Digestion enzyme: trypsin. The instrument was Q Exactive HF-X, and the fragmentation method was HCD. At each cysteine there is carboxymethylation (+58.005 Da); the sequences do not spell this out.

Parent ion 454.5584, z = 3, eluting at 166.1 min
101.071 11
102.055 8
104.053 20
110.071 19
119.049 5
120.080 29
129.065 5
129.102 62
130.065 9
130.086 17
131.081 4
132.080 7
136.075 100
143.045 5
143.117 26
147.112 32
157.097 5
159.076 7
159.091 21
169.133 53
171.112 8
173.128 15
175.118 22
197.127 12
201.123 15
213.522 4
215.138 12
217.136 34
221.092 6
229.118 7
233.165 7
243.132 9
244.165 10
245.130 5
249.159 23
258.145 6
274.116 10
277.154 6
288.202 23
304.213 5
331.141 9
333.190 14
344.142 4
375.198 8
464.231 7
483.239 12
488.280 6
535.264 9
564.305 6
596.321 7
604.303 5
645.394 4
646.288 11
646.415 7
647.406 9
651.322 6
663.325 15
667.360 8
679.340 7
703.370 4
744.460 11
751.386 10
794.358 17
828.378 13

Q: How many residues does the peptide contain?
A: 12 residues in total.

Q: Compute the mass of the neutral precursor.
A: 1360.653 Da, from (m/z − 1.00728) × 3.

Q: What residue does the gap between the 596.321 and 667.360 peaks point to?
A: The observed gap, 71.039, agrees with the residue mass of alanine (A), 71.037.

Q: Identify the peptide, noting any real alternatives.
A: LYSAVCALGNHR - 0.99

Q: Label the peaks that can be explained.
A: Imm-H 110.071, Imm-Y 136.075, y1+ 175.118, a2+ 249.159, int(SAV) 258.145, b2+ 277.154, y8++ 464.231, y4+ 483.239, y5+ 596.321, y6+ 667.360, y7+ 828.378

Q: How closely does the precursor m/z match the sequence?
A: m/z (calc) = 454.5592; error = -1.8 ppm.

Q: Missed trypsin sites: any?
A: None present.